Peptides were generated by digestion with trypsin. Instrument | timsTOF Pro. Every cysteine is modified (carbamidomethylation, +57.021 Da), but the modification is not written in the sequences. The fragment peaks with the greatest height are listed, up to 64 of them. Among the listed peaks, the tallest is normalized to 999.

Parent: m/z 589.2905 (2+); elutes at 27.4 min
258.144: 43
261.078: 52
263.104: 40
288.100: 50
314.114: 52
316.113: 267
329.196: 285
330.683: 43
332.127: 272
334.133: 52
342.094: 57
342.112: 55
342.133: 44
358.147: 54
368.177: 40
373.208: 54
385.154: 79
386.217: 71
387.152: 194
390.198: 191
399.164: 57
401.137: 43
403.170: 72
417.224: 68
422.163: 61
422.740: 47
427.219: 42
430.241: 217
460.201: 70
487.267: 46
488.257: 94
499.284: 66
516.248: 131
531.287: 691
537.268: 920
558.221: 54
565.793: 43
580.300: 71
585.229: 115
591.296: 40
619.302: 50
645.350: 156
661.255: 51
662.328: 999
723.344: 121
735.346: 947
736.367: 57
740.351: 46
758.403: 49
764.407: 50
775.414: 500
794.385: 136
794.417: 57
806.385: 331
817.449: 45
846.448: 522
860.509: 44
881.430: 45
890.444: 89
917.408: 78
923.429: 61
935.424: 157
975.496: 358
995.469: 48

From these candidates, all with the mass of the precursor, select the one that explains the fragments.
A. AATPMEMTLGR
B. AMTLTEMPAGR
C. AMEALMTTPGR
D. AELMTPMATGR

C
Series b and y, matched ions: 0 for A, 3 for B, 11 for C and 0 for D.

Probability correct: 0.99
Peak identities: 314.114 -> b3-H2O, 329.196 -> y3, 332.127 -> b3, 385.154 -> b4-H2O, 403.170 -> b4, 430.241 -> y4, 488.257 -> y9^2+, 516.248 -> b5, 531.287 -> y5, 662.328 -> y6, 775.414 -> y7, 846.448 -> y8, 975.496 -> y9